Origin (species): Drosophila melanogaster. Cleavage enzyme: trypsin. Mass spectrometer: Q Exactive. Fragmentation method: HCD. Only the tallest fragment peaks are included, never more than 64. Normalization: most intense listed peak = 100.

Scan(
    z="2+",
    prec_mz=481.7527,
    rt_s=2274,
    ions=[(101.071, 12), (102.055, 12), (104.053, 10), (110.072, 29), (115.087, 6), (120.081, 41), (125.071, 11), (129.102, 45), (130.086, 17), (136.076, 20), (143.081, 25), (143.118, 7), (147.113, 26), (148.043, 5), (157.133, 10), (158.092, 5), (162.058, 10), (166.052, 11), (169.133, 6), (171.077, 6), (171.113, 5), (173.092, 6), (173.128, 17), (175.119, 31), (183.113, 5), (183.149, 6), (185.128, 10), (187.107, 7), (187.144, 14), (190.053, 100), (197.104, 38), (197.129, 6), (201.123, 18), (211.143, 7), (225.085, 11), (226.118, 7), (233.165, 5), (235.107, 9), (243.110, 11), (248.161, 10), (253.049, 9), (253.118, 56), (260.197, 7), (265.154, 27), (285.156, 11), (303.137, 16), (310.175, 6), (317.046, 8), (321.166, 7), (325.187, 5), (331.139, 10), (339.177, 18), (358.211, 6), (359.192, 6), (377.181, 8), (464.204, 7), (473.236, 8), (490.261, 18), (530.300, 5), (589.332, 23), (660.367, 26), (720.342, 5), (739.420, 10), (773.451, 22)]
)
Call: (ac)-M(ox)LAVNQTK
Chance of being right: 0.99
Modifications: acetylation on the N-terminus and oxidation on M1; Molecular formula: C40H71N11O14S; Precursor mass error: +0.6 ppm; Intensity explained: 38%; Bonds covered: 6 of 7; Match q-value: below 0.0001; Protein: FI01414p (Mtr3, Q9VW53); Position in protein: 1-8; Species: Drosophila melanogaster
Annotated peaks: 101.071 immonium Q, 104.053 immonium M, 129.102 y1-H2O, 130.086 y1-NH3, 147.113 y1, 162.058 a1, 190.053 b1, 248.161 y2, 285.156 internal AVN, 303.137 b2, 310.175 b3-CH4SO, 358.211 y3-H2O, 359.192 y3-NH3, 490.261 y4, 589.332 y5, 660.367 y6, 773.451 y7